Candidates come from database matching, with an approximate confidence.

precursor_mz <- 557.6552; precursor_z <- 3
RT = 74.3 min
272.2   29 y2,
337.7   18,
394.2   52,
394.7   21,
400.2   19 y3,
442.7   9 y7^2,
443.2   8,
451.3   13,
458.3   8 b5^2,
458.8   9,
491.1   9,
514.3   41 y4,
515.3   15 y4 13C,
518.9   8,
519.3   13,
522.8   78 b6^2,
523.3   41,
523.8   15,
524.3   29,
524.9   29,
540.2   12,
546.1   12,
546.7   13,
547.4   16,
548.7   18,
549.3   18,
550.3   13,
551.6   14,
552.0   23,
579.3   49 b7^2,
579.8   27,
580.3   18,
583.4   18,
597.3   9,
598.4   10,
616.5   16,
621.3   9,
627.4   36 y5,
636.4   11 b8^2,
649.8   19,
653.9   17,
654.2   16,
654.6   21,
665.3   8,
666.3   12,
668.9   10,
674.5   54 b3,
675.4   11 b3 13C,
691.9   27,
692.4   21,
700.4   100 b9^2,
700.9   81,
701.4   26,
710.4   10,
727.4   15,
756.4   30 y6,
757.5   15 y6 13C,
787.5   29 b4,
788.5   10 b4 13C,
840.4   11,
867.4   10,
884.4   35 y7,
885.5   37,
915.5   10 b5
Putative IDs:
1) (+304.21)-QQLLQELNQPR | 99%
Mods: a TMTpro tag on the N-terminus; Elemental formula: C66[13C]7H124N20[15N]2O22; Precursor error: +0.1 ppm; Intensity explained: 41%; Backbone bonds with an ion: 7 of 10; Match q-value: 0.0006; Neutral mass: 1669.944 Da; Termini: one end was not made by the enzyme; Residues the ladder does not order: Q1-L3, P10-R11

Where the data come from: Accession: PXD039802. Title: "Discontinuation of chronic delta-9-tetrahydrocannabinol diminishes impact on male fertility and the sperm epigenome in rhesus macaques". Material from Macaca mulatta was analysed. The digest was prepared with trypsin. What were the spectra measured on? Orbitrap Fusion. Fragment tolerance: 0.5 m/z.